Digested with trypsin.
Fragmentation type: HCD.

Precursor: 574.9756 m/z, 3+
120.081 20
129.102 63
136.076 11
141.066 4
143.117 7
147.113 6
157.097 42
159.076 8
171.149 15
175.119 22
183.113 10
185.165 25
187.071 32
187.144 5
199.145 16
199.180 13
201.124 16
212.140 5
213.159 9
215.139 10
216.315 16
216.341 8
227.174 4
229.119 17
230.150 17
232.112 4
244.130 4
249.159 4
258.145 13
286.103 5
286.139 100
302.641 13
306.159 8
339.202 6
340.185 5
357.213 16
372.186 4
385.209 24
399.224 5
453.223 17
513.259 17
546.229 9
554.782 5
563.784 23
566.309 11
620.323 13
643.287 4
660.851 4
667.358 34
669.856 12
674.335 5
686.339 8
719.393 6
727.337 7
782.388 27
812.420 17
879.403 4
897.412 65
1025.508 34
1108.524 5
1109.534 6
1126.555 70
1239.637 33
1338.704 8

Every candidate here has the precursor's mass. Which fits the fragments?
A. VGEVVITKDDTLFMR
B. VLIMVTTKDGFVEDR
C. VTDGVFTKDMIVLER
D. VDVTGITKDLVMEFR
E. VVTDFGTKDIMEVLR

VGEVVITKDDTLFMR, option A.

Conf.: confident
Peak identities: 120.081: immonium F | 129.102: a2 | 157.097: b2 | 159.076: internal-GE-28 | 171.149: internal-VV-28 | 175.119: y1 | 185.165: internal-VI-28 | 187.071: internal-GE | 187.144: internal-IT-28 | 199.145: internal-VV | 201.124: internal-EV-28 | 212.140: internal-TK-18 | 213.159: internal-VI | 215.139: internal-IT | 229.119: internal-EV | 230.150: internal-TK | 244.130: internal-KD | 258.145: a3 | 286.139: b3 | 306.159: y2 | 357.213: a4 | 385.209: b4 | 453.223: y3 | 513.259: y8(2+) | 554.782: y9-18(2+) | 563.784: y9(2+) | 566.309: y4 | 620.323: y10(2+) | 660.851: y11-18(2+) | 667.358: y5 | 669.856: y11(2+) | 719.393: y12(2+) | 782.388: y6 | 812.420: y14(2+) | 879.403: y7-18 | 897.412: y7 | 1025.508: y8 | 1109.534: y9-17 | 1126.555: y9 | 1239.637: y10 | 1338.704: y11